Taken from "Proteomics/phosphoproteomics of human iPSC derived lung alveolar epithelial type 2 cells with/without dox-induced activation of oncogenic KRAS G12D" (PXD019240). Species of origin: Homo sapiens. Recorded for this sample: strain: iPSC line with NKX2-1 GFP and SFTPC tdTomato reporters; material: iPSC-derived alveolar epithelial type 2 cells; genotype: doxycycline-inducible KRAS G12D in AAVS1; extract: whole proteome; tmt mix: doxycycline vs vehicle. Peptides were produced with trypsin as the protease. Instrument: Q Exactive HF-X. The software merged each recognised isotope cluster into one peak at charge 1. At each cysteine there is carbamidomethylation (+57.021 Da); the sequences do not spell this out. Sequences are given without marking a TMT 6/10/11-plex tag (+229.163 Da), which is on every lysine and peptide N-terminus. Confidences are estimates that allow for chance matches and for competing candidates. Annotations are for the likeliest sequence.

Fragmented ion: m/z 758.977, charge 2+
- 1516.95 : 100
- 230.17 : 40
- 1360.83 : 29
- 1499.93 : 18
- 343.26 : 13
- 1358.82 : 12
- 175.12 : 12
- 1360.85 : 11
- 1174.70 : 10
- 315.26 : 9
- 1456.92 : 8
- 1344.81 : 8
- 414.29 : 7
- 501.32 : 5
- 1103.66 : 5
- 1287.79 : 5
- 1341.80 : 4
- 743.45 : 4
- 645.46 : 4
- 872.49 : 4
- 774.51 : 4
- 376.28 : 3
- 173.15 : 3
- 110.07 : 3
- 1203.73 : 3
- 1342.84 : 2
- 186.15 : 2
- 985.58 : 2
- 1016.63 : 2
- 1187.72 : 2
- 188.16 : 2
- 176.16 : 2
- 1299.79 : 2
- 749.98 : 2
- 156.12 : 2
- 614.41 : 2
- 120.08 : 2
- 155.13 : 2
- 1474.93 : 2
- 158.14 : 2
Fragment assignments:
* 175.12 = y1 +R
* 645.46 = y3 +LK
* 774.51 = y4 +E
* 1016.63 = y6 +LE
* 1103.66 = y7 +S
* 1174.70 = y8 +A
* 343.26 = b1 +L
* 414.29 = b2 +A
* 501.32 = b3 +S
* 614.41 = b4 +L
* 743.45 = b5 +E
* 872.49 = b6 +E
* 985.58 = b7 +L
* 1342.84 = b8 +K
* 315.26 = a1
* 749.98 = parent-18^2+
* 1516.95 = parent
* 230.17 = intact tag
Candidate: LASLEELKR
Certainty: firm
Formula: C62[13C]8H123N15[15N]2O19; Calculated monoisotopic mass: 1515.9390 Da; Bond coverage: 8 of 8; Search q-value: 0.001; Organism: Homo sapiens; Order not shown by the fragments: none